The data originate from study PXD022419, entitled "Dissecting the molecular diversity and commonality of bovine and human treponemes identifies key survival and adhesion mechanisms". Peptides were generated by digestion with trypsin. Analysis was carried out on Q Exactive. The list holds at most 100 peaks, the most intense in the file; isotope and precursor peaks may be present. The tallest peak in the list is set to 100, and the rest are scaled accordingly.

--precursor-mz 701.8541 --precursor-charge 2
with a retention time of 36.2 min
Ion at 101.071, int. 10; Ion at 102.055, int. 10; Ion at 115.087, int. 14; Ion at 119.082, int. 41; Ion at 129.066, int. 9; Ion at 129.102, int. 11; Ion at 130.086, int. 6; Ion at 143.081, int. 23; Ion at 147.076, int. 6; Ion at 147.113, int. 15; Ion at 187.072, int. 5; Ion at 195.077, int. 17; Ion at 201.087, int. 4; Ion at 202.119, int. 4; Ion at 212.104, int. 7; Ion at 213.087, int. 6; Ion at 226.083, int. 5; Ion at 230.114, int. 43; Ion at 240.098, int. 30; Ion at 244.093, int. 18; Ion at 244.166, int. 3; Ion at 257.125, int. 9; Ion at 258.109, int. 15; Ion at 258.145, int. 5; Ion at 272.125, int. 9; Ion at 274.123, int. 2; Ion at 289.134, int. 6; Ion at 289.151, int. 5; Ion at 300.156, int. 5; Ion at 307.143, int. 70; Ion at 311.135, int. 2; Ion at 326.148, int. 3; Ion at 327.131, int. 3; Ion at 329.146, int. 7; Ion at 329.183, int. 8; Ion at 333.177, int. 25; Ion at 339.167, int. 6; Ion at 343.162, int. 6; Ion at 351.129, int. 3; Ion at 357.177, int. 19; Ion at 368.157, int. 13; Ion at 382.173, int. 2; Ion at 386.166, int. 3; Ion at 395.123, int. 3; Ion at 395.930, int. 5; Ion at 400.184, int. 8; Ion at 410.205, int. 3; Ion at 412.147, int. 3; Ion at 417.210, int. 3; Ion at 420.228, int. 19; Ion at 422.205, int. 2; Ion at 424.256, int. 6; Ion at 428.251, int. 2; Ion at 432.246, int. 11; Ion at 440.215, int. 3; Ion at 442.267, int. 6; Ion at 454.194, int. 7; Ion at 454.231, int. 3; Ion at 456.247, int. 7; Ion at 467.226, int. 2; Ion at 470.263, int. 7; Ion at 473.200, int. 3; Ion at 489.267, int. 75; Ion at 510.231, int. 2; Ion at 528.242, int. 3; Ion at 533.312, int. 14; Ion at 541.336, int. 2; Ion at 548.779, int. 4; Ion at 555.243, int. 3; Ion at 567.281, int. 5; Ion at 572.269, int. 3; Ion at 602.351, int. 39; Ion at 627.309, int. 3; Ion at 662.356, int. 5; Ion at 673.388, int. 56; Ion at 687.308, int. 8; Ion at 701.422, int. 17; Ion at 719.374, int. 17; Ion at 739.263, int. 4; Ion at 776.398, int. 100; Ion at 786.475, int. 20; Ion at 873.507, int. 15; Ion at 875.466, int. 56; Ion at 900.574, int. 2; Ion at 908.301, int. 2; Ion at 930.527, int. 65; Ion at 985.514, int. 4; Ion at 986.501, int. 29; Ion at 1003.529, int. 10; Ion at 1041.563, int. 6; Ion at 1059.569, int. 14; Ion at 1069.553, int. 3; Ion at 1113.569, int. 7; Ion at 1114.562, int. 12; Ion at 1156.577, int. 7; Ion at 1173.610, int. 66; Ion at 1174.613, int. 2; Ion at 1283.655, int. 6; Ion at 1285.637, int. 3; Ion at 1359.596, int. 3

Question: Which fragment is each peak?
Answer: 147.113 y1 +K | 307.143 y2 +C[+57.0215] | 420.228 y3 +I | 533.312 y4 +L | 662.356 y5 +E | 719.374 y6 +G | 776.398 y7 +G | 875.466 y8 +V | 1003.529 y9 +Q | 143.081 b2 +AA | 272.125 b3 +E | 400.184 b4 +Q | 528.242 b5 +Q | 627.309 b6 +V | 129.102 y1-H2O | 130.086 y1-NH3 | 289.134 y2-H2O | 985.514 y9-H2O | 986.501 y9-NH3 | 1113.569 y10-H2O | 1114.562 y10-NH3 | 382.173 b4-H2O | 510.231 b5-H2O | 115.087 a2 | 226.083 int(GGE-H2O) | 244.093 int(GGE) | 300.156 int(GEL) | 311.135 int(AEQ-H2O) | 329.146 int(AEQ) | 343.162 int(VGGE) | 357.177 int(GGEL) | 368.157 int(EQQ-H2O) | 386.166 int(EQQ) | 101.071 Imm-Q | 102.055 Imm-E

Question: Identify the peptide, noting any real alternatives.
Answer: AAEQQVGGELIC[+57.0215]K [secure]
Looks chimeric with: TQNEGSIAIGVGEK (2+, m/z 701.86): 230.114 b2 | 333.177 y3 | 432.246 y4 | 473.200 b4 | 489.267 y5 | 602.351 y6 | 673.388 y7 | 786.475 y8 | 873.507 y9 | 930.527 y10 | 1059.569 y11 | 1173.610 y12